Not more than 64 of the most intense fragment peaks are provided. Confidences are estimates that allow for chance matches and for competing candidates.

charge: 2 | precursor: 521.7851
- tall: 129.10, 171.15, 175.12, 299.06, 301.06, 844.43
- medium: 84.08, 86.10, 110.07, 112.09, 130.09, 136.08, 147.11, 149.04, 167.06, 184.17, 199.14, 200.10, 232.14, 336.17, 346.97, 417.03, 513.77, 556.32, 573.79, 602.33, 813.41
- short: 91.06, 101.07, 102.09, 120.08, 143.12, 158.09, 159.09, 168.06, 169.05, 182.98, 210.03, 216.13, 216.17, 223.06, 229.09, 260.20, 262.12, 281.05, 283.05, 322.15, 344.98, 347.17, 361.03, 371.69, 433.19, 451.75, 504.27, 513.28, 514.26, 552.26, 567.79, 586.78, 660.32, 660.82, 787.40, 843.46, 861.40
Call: VVGGQGLQER [90%]
Chemical formula: C43H75N15O15 | Share of listed intensity explained: 32% | Bond coverage: 4 of 9 | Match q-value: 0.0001 | Organism: Ectocarpus siliculosus | Neutral mass: 1041.556 Da
Ion assignments:
  86.10 imm L/I
  101.07 imm Q
  112.09 imm R-NH3
  158.09 y1-NH3
  171.15 a2
  175.12 y1
  199.14 b2
  602.33 y5
  787.40 y7
  844.43 y8

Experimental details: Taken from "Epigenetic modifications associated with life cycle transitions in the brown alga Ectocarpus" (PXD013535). The sample analysed here came from Ectocarpus siliculosus. Recorded for this sample: strain: Ec32; material: histones from isolated nuclei; extract: acid-extracted histones, SDS-PAGE gel band, protease digest. The protease used was trypsin. The measurements used Q Exactive HF-X as the mass spectrometer and HCD for fragmentation.